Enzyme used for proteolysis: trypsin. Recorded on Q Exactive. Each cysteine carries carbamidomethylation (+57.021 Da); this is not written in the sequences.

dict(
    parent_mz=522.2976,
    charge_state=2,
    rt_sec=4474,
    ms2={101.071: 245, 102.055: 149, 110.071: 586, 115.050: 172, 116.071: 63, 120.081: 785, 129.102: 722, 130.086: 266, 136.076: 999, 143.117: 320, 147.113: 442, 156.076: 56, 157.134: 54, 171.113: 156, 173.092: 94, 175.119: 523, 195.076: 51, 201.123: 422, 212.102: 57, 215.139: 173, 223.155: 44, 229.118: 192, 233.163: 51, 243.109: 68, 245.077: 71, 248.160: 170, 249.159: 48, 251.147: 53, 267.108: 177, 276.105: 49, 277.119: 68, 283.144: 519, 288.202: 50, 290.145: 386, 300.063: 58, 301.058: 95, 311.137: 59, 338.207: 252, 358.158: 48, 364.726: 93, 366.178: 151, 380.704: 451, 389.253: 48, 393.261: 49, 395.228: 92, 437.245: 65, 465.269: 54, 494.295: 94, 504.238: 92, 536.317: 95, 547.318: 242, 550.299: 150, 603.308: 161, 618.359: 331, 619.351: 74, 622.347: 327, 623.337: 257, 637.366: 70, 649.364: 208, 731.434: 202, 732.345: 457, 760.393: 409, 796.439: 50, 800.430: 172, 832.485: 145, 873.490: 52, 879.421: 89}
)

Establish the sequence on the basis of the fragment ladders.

A precursor at m/z 522.2976 with charge 2+ means a neutral mass of 1042.581 Da.

y series read C-terminus first; origin at water plus a proton (19.018):
y1 147.113: +128.095 = K
y2 248.160: +101.047 = T
y3 395.228: +147.068 = F
y4 494.295: +99.067 = V
y5 623.337: +129.042 = E
y6 760.393: +137.056 = H
y7 873.490: +113.097 = L/I
Final y -> MH+: 170.10 = tentatively A + V, or G + L/I, order unknown

b-ion series, N-terminus onward, starting at 1.007 (a proton):
b2 171.113: +170.106 = tentatively A + V, or G + L/I, order unknown
b(n) 550.299: +379.186 = a gap, not read here
b(n) 649.364: +99.065 = V
b(n) 796.439: +147.075 = F
Going from the last b ion to the whole peptide (MH+ minus water): 229.14 = tentatively K + T, order unknown

These steps get as far as [170.106 Da]LHEVFTK, leaving the gaps open. L = Leu or Ile.

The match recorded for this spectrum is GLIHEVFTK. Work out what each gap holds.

Gap 170.106 -> GL (170.106)
Peptide mass: 1042.581 Da (calculated).

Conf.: 99%
Matched peaks: 147.113: y1 +K, 248.160: y2 +T, 395.228: y3 +F, 494.295: y4 +V, 623.337: y5 +E, 760.393: y6 +H, 380.704: y6++, 873.490: y7 +I, 437.245: y7++, 171.113: b2 +GL, 550.299: b5 +IHE, 649.364: b6 +V, 796.439: b7 +F, 129.102: y1-H2O, 130.086: y1-NH3, 143.117: a2, 366.178: internal HEV, 102.055: imm E, 110.071: imm H, 120.081: imm F
Looks chimeric with: NPTLASALTR, charge 2, m/z 522.30; its peaks: 175.119: y1, 212.102: b2, 389.253: y3, 547.318: y5, 618.359: y6, 832.485: y8